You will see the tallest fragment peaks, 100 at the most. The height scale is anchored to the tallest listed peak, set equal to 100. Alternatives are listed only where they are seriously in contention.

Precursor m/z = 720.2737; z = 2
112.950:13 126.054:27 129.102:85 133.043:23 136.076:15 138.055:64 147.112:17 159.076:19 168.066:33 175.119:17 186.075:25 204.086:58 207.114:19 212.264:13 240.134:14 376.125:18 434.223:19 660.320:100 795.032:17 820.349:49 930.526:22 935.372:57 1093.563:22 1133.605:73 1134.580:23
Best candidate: TGGC(cam)EDC(cam)PEGTEK
P(correct): 99%
Modifications: carbamidomethylation on C4 and carbamidomethylation on C7; Molecular formula: C54H86N16O26S2; Calculated monoisotopic mass: 1438.5341 Da; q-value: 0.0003; Source protein: Uncharacterized protein (MEDL_47073, A0A8S3TL28); Protein positions: 190-202; Species: Mytilus edulis; Residues the ladder does not order: T1-G2, G3-C4, P8-E9, G10-E12
Peak identities: 129.102 y1-H2O, 133.043 imm. C(cam), 147.112 y1, 159.076 b2, 376.125 b4, 434.223 y4, 660.320 y6, 820.349 y7, 935.372 y8

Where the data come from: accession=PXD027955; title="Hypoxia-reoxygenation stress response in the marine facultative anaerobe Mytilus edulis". The analysed material came from Mytilus edulis. Recorded for this sample: material: digestive gland mitochondria; extract: phosphoprotein enrichment; treatment: hypoxia-reoxygenation (10 min anoxia, 15 min reoxygenation). For digestion, trypsin was used. For these measurements the instrument was Q Exactive.